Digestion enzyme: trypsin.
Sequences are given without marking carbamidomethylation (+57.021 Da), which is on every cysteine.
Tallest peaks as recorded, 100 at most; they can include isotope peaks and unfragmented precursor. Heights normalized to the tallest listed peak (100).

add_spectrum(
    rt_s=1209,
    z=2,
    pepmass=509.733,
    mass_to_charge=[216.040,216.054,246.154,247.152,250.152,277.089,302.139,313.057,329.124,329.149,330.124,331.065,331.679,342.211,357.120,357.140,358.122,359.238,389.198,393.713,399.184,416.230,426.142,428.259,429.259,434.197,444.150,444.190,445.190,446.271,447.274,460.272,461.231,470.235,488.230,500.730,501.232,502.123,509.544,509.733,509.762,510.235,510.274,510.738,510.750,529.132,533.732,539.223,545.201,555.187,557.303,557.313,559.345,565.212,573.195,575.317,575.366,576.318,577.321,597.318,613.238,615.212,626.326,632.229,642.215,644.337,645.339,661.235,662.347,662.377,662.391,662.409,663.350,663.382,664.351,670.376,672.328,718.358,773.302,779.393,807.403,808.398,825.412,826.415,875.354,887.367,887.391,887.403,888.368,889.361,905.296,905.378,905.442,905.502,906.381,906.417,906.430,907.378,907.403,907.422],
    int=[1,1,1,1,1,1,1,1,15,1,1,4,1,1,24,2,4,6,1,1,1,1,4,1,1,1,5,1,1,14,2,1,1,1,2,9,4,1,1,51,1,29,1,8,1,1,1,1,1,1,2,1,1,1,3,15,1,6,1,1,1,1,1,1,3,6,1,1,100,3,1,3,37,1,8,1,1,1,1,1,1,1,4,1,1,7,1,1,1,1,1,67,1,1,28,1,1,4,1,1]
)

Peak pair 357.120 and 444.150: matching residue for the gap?
The residue matching the gap of 87.030 is serine (S), residue mass 87.032.

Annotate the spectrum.
246.154 -> y2+ +AR | 359.238 -> y3+ +L | 446.271 -> y4+ +S | 575.317 -> y5+ +E | 662.347 -> y6+ +S | 331.679 -> y6++ | 905.378 -> y7+ +Y[+79.9663] | 357.120 -> b2+ +LY[+79.9663] | 444.150 -> b3+ +S | 573.195 -> b4+ +E | 773.302 -> b6+ +SL | 342.211 -> y3-NH3+ | 428.259 -> y4-H2O+ | 557.303 -> y5-H2O+ | 644.337 -> y6-H2O+ | 887.367 -> y7-H2O+ | 444.190 -> y7-H2O++ | 426.142 -> b3-H2O+ | 555.187 -> b4-H2O+ | 642.215 -> b5-H2O+ | 329.124 -> a2+ | 545.201 -> a4+ | 500.730 -> p-H2O++ | 509.733 -> p++ | 216.040 -> immonium Y(ph) | 330.124 -> a2+ isotope | 358.122 -> b2+ isotope | 447.274 -> y4+ isotope | 501.232 -> p-H2O++ isotope | 510.235 -> p++ isotope | 510.738 -> p++ 2nd isotope | 576.318 -> y5+ isotope | 577.321 -> y5+ 2nd isotope | 645.339 -> y6-H2O+ isotope | 888.368 -> y7-H2O+ isotope | 906.381 -> y7+ isotope | 907.378 -> y7+ 2nd isotope

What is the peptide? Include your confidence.
LY[+79.9663]SESLAR, probability 0.99

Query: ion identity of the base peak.
m/z 662.347 is y6+: the last 6 residues (SESLAR), charge 1+.

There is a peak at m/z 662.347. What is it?
m/z 662.347 is y6+: the last 6 residues (SESLAR), charge 1+.

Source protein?
Rab GDP dissociation inhibitor alpha (GDI1, P31150), residues 211 to 218 (not unique: other genes encoding it, 1).

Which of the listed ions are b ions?
b2, b3, b4 and b6.